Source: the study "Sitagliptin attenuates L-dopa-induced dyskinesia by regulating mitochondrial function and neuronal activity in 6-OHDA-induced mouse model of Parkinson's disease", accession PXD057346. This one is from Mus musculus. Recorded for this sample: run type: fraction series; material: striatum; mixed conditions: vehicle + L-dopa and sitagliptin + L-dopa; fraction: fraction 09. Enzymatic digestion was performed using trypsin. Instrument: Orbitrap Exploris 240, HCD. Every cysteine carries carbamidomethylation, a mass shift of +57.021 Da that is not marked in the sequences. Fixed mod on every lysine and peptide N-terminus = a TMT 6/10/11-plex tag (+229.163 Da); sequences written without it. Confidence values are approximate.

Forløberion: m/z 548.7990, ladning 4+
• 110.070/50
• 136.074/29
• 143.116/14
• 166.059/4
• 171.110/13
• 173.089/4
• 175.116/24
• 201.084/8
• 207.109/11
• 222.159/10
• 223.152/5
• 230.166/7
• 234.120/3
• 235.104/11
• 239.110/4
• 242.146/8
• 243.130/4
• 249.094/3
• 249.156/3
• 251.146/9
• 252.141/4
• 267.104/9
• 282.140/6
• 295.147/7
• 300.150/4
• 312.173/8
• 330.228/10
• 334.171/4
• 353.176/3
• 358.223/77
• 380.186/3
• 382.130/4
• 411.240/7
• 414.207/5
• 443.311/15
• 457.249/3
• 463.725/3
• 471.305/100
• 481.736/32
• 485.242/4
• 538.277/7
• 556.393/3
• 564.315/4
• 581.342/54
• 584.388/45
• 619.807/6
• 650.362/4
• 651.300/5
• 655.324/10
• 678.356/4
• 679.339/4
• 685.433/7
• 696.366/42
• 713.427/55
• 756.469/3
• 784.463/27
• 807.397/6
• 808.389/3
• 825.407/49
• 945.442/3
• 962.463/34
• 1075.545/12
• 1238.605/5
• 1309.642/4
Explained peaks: 110.070 -> imm H, 136.074 -> imm Y, 143.116 -> internal AV-CO, 171.110 -> internal AV, 173.089 -> internal EA-CO, 175.116 -> y_1, 201.084 -> internal EA, 207.109 -> internal AY-CO, 223.152 -> internal LH-CO, 230.166 -> tag ion, 235.104 -> internal AY, 239.110 -> internal HE-CO, 242.146 -> internal AVA, 243.130 -> internal LE, 249.094 -> internal HE-H2O, 251.146 -> internal LH, 267.104 -> internal HE, 282.140 -> internal EAV-H2O, 295.147 -> y_2-NH3, 300.150 -> internal EAV, 312.173 -> y_2, 330.228 -> a_1, 334.171 -> internal VAY, 358.223 -> b_1, 380.186 -> internal LHE, 382.130 -> internal HEN[+0.9840], 411.240 -> y_3, 414.207 -> internal YLH, 443.311 -> a_2, 471.305 -> b_2, 481.736 -> y_8++, 485.242 -> internal AYLH, 538.277 -> y_9++, 556.393 -> a_3, 564.315 -> y_5-NH3, 581.342 -> y_5, 584.388 -> b_3, 619.807 -> y_10++, 655.324 -> y_11++, 679.339 -> y_6-NH3, 685.433 -> a_4, 696.366 -> y_6, 713.427 -> b_4, 756.469 -> a_5, 784.463 -> b_5, 807.397 -> y_7-H2O, 808.389 -> y_7-NH3, 825.407 -> y_7, 945.442 -> y_8-NH3, 962.463 -> y_8, 1075.545 -> y_9, 1238.605 -> y_10, 1309.642 -> y_11
Likeliest peptide: QILEAVAYLHEN[+0.9840]GIVHR
ID confidence: 99%
Formula: C96[13C]4H159N26[15N]O28
Theoretical neutral mass: 2191.1952 Da
Intensity explained: 95%
Bond coverage: 15 of 16
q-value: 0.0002
Species: Mus musculus